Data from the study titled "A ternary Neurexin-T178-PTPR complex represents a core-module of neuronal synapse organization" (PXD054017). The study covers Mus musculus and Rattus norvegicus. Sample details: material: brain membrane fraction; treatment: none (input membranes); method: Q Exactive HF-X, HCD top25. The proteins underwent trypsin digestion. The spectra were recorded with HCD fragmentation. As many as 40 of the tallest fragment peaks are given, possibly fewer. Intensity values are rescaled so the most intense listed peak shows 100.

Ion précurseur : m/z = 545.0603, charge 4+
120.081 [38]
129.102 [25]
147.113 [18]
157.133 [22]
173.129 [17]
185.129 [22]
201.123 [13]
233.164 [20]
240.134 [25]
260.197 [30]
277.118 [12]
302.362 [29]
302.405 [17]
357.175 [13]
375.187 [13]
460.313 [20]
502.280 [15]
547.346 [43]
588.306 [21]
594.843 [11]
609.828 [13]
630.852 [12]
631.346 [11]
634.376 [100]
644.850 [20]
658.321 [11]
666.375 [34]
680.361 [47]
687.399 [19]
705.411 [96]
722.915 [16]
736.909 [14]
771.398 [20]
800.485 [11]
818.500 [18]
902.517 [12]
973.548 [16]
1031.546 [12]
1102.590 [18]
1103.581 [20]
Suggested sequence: GSIEDRLKEFLALASSSLLK
Est. probability: 99%
Modified residues: none | Calculated mass: 2176.2103 Da | Precursor mass error: +0.8 ppm | Intensity explained: 71% | Bond coverage: 11 of 19 | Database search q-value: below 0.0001 | Measured neutral mass: 2176.212 Da | Residues the ladder does not order: G1-R6, K8-F10, S17-L18
Fragment annotation:
mz,ion
147.113,y1
260.197,y2
460.313,y4
547.346,y5
634.376,y6
705.411,y7
818.500,y8
658.321,b6
771.398,b7
588.306,b10++
644.850,b11++
680.361,b12++
736.909,b13++
129.102,y1-H2O
687.399,y7-H2O
800.485,y8-H2O
240.134,b3-H2O
157.133,internal-LA-CO
173.129,internal-SI-CO
185.129,internal-LA
201.123,internal-SI
277.118,internal-EF
375.187,internal-SSSL
120.081,Imm-F